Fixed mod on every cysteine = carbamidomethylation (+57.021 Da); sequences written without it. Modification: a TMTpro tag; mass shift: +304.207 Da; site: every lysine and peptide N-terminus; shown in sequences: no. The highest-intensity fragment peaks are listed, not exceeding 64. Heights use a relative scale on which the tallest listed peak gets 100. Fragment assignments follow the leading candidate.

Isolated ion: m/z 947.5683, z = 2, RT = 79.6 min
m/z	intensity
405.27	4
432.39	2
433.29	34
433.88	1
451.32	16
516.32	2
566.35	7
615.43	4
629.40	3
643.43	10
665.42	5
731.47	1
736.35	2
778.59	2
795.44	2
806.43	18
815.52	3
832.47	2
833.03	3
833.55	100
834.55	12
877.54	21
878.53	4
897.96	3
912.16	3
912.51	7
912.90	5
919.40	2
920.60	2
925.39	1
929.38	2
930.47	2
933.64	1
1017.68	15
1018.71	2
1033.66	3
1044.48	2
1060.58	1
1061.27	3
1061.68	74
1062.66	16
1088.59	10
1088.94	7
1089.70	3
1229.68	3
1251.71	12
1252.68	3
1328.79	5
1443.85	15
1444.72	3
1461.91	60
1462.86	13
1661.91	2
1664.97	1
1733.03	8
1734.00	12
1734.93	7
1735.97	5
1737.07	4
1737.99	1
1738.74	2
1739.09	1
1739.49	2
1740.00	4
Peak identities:
405.27 → a1
433.29 → b1
451.32 → y1
566.35 → y2
615.43 → a3
643.43 → b3
665.42 → y3
778.59 → a4
806.43 → b4
815.52 → y5-H2O
833.55 → y5
834.55 → y5 M+1
877.54 → b5
878.53 → b5 M+1
1017.68 → y7
1018.71 → y7 M+1
1033.66 → a7
1044.48 → b7-NH3
1061.68 → b7
1062.66 → b7 M+1
1088.59 → y8
1229.68 → b9
1251.71 → y9
1252.68 → y9 M+1
1328.79 → b10
1443.85 → b11
1444.72 → b11 M+1
1461.91 → y11
1462.86 → y11 M+1
Likeliest peptide: QPLYAAIPAVDK, very high, 99%
PTMs: only the fixed ones
Elemental formula: C76[13C]14H146N16[15N]4O23
Theoretical neutral mass: 1893.1221 Da
Matched intensity: 81%
Cleavages seen: 8 of 11
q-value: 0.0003
From protein: Putative ABC transporter, periplasmic iron-siderophore binding protein (KY5_7488c, A0A291QLW3)
Position in protein: 294-305
Residues whose order the peaks leave open: P2-L3, A6-I7, P8-A9

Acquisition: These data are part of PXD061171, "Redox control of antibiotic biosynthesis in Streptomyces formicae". The sample was prepared from Streptomyces formicae. Conditions of this sample: material: whole-cell biomass; medium: SFM agar; time: 5 days growth. The proteins underwent trypsin digestion. MS2 spectra: CID, acquired on Orbitrap Eclipse. MS2 resolution: low (0.5 m/z tolerance).